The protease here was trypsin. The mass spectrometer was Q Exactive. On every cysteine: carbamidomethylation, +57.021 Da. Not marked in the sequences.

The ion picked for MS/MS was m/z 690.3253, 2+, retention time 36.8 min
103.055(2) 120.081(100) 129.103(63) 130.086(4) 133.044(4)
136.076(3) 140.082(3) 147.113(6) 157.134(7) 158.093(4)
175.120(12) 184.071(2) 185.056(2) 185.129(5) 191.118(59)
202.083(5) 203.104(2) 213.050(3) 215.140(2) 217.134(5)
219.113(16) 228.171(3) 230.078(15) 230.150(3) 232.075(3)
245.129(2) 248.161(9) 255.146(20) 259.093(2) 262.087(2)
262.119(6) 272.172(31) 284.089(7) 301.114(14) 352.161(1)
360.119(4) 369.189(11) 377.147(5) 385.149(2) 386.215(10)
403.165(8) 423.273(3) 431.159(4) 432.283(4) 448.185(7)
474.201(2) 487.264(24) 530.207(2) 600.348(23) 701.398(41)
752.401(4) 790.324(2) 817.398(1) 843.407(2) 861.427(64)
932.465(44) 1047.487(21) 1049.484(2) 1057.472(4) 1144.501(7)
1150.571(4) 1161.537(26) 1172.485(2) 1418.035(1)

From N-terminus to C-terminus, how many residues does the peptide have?
Its length is 12 residues.

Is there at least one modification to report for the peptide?
The answer is no.

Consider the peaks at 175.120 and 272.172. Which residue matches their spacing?
A difference of 97.052 is observed; it matches proline (P), residue mass 97.053.

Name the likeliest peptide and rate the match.
AFNDACTLTNPR, secure, 99%

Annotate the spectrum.
imm. F 120.081
imm. C(cam) 133.044
y1-17 158.093
y1 175.120
a2 191.118
ND-28 internal 202.083
TL internal 215.140
b2 219.113
ND internal 230.078
AC internal 232.075
y2-17 255.146
CT internal 262.087
FN internal 262.119
y2 272.172
NDA internal 301.114
y3-17 369.189
FND internal 377.147
y3 386.215
b4-17 431.159
b4 448.185
y4 487.264
y5 600.348
y6 701.398
y7 861.427
y8 932.465
y9 1047.487
y10-17 1144.501
y10 1161.537

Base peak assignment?
mz=120.081; ion=imm. F; description=the immonium ion of phenylalanine

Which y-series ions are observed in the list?
y1, y2, y3, y4, y5, y6, y7, y8, y9 and y10.